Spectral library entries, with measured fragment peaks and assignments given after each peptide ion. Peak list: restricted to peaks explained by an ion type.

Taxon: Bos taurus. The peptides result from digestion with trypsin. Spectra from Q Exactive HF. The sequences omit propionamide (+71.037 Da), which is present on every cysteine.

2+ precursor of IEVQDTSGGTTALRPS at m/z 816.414
203.102 15 y2
215.140 22 a2
216.097 13 internal GGT
217.081 21 internal DT
228.134 19 internal VQ
243.134 100 b2
244.094 16 internal QD
342.204 17 b3
359.200 21 y3
745.423 17 y7
859.459 40 y9
946.489 41 y10
1047.539 37 y11
1162.559 63 y12
1273.592 18 y13-NH3
1290.620 18 y13
Match confidence: 99%

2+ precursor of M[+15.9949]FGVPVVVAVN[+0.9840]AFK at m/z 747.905
104.053 6 Imm-M
120.081 23 Imm-F
129.102 11 y1-H2O
130.085 5 y1-NH3
147.112 12 y1
169.133 10 internal VP-CO
171.112 6 internal VA
197.129 11 internal VP
219.110 5 internal AF
267.116 31 a2
288.134 8 b3-CH4SO
295.111 91 b2
296.196 17 internal VPV
352.132 85 b3
365.217 10 y3
395.262 11 internal VPVV
423.204 49 a4
451.200 17 b4
466.301 17 internal PVVVA
480.245 27 y4
565.370 7 internal PVVVAV
579.316 10 y5
650.353 13 y6
848.478 12 y8
1044.607 100 y10
1200.699 6 y12
Match confidence: 99%